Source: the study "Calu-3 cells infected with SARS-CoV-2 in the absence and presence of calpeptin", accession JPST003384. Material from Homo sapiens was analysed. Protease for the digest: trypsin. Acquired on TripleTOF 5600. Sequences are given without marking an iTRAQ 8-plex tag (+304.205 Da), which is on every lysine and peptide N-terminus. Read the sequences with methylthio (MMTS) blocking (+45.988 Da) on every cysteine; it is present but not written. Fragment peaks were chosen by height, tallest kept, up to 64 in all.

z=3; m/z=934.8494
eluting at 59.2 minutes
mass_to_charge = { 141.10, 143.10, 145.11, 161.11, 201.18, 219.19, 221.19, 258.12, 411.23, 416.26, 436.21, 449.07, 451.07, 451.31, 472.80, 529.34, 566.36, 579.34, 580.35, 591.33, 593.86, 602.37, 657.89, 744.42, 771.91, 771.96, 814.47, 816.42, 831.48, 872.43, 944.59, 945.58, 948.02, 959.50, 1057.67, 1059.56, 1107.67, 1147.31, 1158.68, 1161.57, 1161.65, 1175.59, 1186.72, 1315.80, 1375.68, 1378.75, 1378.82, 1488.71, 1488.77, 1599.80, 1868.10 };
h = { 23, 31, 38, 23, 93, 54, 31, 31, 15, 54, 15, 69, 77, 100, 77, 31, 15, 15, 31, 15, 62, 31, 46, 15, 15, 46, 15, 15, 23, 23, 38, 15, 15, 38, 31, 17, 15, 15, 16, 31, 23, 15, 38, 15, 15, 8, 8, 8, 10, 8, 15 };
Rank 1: RIQEIIEQLDVTTSEYEK
Estimated confidence: confident
Modifications: only the fixed ones | Formula: C109[13C]14H204N30[15N]2O41 | Bond coverage: 11 of 17 | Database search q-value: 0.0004 | From protein: 60 kDa heat shock protein, mitochondrial (HSPD1, P10809) | Protein positions: 370-387 | Species: Homo sapiens | Residues the ladder does not order: R1-E4, S14-Y16
Fragment matches: 416.26 b(4)++, 451.31 y(1), 472.80 b(5)++, 529.34 b(6)++, 580.35 y(2), 593.86 b(7)++, 657.89 b(8)++, 771.96 b(10)++, 814.47 b(4)-NH3, 831.48 b(4), 944.59 b(5), 959.50 y(5), 1057.67 b(6), 1161.57 y(7), 1186.72 b(7), 1375.68 y(9), 1488.77 y(10), 1599.80 y(11)-NH3